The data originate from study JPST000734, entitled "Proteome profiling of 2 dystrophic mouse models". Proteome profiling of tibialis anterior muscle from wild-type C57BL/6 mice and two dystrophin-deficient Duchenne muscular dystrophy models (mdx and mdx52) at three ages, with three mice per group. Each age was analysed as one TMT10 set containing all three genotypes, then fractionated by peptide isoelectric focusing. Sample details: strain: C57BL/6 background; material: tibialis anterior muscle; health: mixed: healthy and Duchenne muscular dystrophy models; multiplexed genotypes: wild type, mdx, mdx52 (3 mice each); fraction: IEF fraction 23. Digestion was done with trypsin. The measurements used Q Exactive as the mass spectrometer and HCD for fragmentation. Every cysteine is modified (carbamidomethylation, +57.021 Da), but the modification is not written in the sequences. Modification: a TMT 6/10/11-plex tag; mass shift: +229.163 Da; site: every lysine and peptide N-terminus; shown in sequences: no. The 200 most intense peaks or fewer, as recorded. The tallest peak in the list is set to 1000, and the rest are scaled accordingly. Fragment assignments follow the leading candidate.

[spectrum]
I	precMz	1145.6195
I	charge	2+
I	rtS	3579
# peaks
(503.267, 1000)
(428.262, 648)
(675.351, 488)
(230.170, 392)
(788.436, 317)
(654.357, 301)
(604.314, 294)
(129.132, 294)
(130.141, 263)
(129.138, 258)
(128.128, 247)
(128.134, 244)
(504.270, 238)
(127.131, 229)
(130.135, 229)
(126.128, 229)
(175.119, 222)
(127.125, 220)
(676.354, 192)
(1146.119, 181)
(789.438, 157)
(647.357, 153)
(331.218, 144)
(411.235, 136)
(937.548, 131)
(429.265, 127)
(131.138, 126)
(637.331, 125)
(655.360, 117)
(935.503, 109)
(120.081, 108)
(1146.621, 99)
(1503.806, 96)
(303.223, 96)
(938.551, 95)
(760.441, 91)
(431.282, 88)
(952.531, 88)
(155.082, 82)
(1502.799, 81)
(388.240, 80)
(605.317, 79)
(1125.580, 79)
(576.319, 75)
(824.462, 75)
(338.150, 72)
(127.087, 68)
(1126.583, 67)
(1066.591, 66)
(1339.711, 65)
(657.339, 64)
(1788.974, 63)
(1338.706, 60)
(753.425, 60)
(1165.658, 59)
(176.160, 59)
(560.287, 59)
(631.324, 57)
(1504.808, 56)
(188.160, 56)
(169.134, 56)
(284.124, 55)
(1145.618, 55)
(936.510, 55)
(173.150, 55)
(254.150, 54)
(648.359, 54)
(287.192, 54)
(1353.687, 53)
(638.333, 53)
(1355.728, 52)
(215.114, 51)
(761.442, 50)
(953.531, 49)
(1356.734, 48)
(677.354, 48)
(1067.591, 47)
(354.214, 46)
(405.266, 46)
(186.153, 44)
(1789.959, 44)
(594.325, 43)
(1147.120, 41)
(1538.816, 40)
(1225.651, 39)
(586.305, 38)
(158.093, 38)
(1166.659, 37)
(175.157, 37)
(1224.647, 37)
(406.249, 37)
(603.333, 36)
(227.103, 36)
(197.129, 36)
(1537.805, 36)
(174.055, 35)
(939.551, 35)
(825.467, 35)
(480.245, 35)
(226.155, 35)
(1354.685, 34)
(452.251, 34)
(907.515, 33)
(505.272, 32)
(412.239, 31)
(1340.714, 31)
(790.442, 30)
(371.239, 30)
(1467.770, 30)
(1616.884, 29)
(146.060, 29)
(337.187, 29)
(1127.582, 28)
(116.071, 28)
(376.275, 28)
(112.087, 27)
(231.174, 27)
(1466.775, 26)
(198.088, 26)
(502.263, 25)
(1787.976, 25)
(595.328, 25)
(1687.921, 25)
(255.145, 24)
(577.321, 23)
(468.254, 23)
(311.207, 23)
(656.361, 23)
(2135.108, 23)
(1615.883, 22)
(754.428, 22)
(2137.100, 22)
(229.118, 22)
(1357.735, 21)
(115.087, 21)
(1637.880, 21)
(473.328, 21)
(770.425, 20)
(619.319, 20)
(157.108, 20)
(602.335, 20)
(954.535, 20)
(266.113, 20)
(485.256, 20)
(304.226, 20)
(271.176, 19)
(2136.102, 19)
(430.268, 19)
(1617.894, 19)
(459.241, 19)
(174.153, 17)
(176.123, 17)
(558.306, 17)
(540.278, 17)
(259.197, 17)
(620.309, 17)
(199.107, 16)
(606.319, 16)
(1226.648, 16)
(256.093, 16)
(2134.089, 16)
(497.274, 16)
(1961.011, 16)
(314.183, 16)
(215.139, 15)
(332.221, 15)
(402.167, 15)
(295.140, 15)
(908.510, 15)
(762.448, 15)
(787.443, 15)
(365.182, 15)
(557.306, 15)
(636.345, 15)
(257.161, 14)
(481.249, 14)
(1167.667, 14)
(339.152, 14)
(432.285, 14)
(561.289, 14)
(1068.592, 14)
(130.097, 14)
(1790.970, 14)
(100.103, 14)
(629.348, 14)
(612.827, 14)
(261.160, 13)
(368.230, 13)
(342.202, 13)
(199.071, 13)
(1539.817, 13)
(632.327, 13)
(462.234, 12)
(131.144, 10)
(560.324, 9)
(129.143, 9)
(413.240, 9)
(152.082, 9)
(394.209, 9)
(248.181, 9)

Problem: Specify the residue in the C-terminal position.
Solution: Arginine (R).

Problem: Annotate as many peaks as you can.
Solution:
y1	175.119
y3	371.239
y4	428.262
y5	557.306
y6	654.357
y7	753.425
y8	824.462
y9	937.548
y10	1066.591
y11	1165.658
y12	1355.728
y13	1502.799
y14	1615.883
y16	1787.976
b1	331.218
b2	388.240
b3	503.267
b4	604.314
b5	675.351
b6	788.436
b7	935.503
b8	1125.580
b9	1224.647
b10	1353.687
b11	1466.775
b12	1537.805
y1-H2O	157.108
y1-NH3	158.093
y2-NH3	257.161
y3-NH3	354.214
y4-NH3	411.235
y5-NH3	540.278
y6-H2O	636.345
y6-NH3	637.331
y12-NH3	1338.706
b3-H2O	485.256
b4-H2O	586.305
b5-H2O	657.339
b6-H2O	770.425
a1	303.223
a4	576.319
a5	647.357
a6	760.441
a7	907.515
precursor^2	1145.618
internal GP-CO	127.087
internal GP	155.082
internal VP-CO	169.134
internal VP	197.129
internal PE-CO	199.107
internal PE	227.103
internal VE	229.118
internal GPV	254.150
internal IF	261.160
internal PEG-H2O	266.113
internal PEG	284.124
internal FW(+3.99)	338.150
internal VEL	342.202
internal VELA	413.240
internal PEGPV	480.245
immonium R-NH3	112.087
immonium F	120.081
tag ion	230.170
reporter ion	126.128
reporter ion	127.125
reporter ion	127.131
reporter ion	128.128
reporter ion	128.134
reporter ion	129.132
reporter ion	129.138
reporter ion	129.143
reporter ion	130.135
reporter ion	130.141
reporter ion	131.138
reporter ion	131.144
y1 iso1	176.123
tag ion iso1	231.174
a1 iso1	304.226
b1 iso1	332.221
internal FW(+3.99) iso1	339.152
y4-NH3 iso1	412.239
y4 iso1	429.265
y4 iso2	430.268
internal PEGPV iso1	481.249
b3 iso1	504.270
b3 iso2	505.272
a4 iso1	577.321
b4 iso1	605.317
b4 iso2	606.319
y6-NH3 iso1	638.333
a5 iso1	648.359
y6 iso1	655.360
y6 iso2	656.361
b5 iso1	676.354
b5 iso2	677.354
y7 iso1	754.428
a6 iso1	761.442
a6 iso2	762.448
b6 iso1	789.438
b6 iso2	790.442
y8 iso1	825.467
b7 iso1	936.510
y9 iso1	938.551
y9 iso2	939.551
y10 iso1	1067.591
y10 iso2	1068.592
b8 iso1	1126.583
b8 iso2	1127.582
y11 iso1	1166.659
y11 iso2	1167.667
b9 iso1	1225.651
b9 iso2	1226.648
y12-NH3 iso1	1339.711
y12-NH3 iso2	1340.714
b10 iso1	1354.685
y12 iso1	1356.734
y12 iso2	1357.735
b11 iso1	1467.770
y13 iso1	1503.806
y13 iso2	1504.808
b12 iso1	1538.816
b12 iso2	1539.817
y14 iso1	1616.884
y14 iso2	1617.894

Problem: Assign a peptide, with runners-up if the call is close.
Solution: TGDTAIFW(+3.99)VELAVPEGPVR
ID confidence: strong

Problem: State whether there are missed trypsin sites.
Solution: None.

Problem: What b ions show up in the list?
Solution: b1, b2, b3, b4, b5, b6, b7, b8, b9, b10, b11 and b12.

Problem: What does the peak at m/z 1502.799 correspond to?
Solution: m/z 1502.799 represents y13, namely the last 13 residues (FWVELAVPEGPVR), charge 1+.

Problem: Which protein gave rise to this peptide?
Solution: Obscurin (Obscn, A2AAJ9), residues 432 to 450.